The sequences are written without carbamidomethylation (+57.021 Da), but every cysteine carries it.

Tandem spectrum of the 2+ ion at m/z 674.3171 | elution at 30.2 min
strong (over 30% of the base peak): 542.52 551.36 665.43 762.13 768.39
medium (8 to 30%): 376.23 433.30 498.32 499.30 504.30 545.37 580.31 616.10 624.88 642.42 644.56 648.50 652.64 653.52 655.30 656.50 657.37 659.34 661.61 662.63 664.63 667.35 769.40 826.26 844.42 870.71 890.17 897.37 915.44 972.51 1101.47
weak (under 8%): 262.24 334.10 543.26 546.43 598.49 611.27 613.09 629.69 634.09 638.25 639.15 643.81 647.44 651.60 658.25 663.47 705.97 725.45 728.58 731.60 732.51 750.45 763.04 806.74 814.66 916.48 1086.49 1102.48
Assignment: VFWM[Oxidation]TYQNSR
Confidence: highly likely
Alternatives: none
Theoretical neutral mass: 1346.6078 Da; Mass error: +8.8 ppm; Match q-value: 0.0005; Source protein: Uncharacterized HTH-type transcriptional regulator Rv0043c (Rv0043c, P9WMG9); Organism: Mycobacterium tuberculosis; Residues whose order the peaks leave open: S9-R10
Identified fragments: 262.24 -> y2; 376.23 -> y3; 504.30 -> y4; 667.35 -> y5; 334.10 -> y5^2; 768.39 -> y6; 915.44 -> y7; 1101.47 -> y8; 551.36 -> y8^2; 624.88 -> y9^2; 433.30 -> b3; 580.31 -> b4; 844.42 -> b6; 972.51 -> b7; 1086.49 -> b8; 750.45 -> y6-H2O; 897.37 -> y7-H2O; 542.52 -> y8-H2O^2; 665.43 -> prec-H2O^2; 769.40 -> y6+i; 916.48 -> y7+i; 1102.48 -> y8+i

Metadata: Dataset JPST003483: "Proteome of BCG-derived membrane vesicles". organism=Mycobacterium tuberculosis variant bovis BCG. Protein cleavage by trypsin. For these measurements the instrument was LTQ Orbitrap Velos Pro. Fragment masses are of low resolution, good to about 0.5 m/z.